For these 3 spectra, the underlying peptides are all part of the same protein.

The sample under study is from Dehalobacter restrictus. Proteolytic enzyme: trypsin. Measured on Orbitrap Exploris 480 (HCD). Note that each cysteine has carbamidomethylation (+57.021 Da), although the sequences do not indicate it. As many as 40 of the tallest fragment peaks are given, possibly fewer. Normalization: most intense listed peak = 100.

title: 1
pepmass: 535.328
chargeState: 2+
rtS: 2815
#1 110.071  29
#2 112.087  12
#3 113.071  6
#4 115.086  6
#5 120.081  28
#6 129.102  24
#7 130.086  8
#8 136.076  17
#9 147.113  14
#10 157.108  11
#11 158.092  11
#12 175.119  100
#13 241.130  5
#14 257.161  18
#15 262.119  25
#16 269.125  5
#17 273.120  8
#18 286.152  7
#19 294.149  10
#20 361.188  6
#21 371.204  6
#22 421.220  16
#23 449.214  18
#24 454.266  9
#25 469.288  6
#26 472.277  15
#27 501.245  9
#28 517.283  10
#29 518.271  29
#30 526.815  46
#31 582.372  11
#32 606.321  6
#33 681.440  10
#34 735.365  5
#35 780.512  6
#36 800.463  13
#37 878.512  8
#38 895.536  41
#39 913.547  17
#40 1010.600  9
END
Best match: RLAQIVVDR - 0.99
Labelled peaks: 112.087 -> immonium R-NH3, 157.108 -> y_1-H2O, 158.092 -> y_1-NH3, 175.119 -> y_1, 273.120 -> y_2-NH3, 371.204 -> y_3-H2O, 469.288 -> b_4, 526.815 -> prec-NH3²⁺, 582.372 -> b_5, 681.440 -> b_6, 780.512 -> b_7, 800.463 -> y_7, 878.512 -> b_8-NH3, 895.536 -> b_8, 913.547 -> y_8

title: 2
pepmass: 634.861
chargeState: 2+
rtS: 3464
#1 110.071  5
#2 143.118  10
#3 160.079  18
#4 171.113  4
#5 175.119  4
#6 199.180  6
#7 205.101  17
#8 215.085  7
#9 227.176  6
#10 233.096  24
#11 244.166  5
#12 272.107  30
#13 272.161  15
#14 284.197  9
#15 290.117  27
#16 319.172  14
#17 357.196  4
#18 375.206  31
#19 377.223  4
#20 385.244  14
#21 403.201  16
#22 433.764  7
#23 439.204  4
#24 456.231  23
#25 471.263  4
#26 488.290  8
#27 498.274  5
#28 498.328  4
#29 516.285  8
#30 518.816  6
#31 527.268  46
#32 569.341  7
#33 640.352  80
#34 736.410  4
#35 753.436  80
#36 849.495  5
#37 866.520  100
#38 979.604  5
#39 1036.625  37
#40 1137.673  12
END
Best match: MTGILILAHGSR - 0.99
Labelled peaks: 110.071 -> immonium H, 143.118 -> internal GI-CO, 171.113 -> internal GI, 175.119 -> y_1, 199.180 -> internal IL-CO, 205.101 -> a_2, 215.085 -> b_2-H2O, 227.176 -> internal IL, 233.096 -> b_2, 272.107 -> b_3-H2O, 272.161 -> internal TGI, 284.197 -> internal GIL, 290.117 -> b_3, 319.172 -> y_3, 375.206 -> a_4, 377.223 -> y_7²⁺, 385.244 -> internal TGIL, 403.201 -> b_4, 433.764 -> y_8²⁺, 439.204 -> y_4-NH3, 456.231 -> y_4, 488.290 -> a_5, 498.274 -> b_5-H2O, 516.285 -> b_5, 518.816 -> y_10²⁺, 527.268 -> y_5, 569.341 -> y_11²⁺, 640.352 -> y_6, 736.410 -> y_7-NH3, 753.436 -> y_7, 849.495 -> y_8-NH3, 866.520 -> y_8, 979.604 -> y_9, 1036.625 -> y_10, 1137.673 -> y_11

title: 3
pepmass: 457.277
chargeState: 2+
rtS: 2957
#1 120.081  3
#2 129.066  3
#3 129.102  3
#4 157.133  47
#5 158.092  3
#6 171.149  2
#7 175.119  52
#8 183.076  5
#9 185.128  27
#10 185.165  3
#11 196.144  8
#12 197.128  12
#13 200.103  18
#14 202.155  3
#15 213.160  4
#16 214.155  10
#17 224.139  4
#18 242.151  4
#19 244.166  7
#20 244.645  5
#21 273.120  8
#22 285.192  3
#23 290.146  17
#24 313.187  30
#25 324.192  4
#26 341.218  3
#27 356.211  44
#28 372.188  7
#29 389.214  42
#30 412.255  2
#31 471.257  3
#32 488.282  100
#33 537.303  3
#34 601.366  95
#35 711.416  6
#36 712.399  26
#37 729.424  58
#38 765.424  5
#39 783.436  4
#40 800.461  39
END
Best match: LAQIVVDR - 0.99
Labelled peaks: 157.133 -> a_2, 158.092 -> y_1-NH3, 175.119 -> y_1, 185.128 -> b_2, 185.165 -> internal IV-CO, 200.103 -> internal AQ, 213.160 -> internal IV, 214.155 -> internal QI-CO, 242.151 -> internal QI, 244.645 -> y_4²⁺, 273.120 -> y_2-NH3, 285.192 -> a_3, 290.146 -> y_2, 313.187 -> b_3, 341.218 -> internal QIV, 356.211 -> y_6-H2O²⁺, 372.188 -> y_3-NH3, 389.214 -> y_3, 412.255 -> internal AQIV, 471.257 -> y_4-NH3, 488.282 -> y_4, 601.366 -> y_5, 711.416 -> y_6-H2O, 712.399 -> y_6-NH3, 729.424 -> y_6, 783.436 -> y_7-NH3, 800.461 -> y_7

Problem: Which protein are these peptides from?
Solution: Cobalamin biosynthesis protein CbiX (GQ588_14570, A0A857DN39).

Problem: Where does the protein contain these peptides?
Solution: MTGILILAHGSR (1-12), RLAQIVVDR (111-119), LAQIVVDR (112-119).

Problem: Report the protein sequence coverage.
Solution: They cover 21 of 131 residues (16%).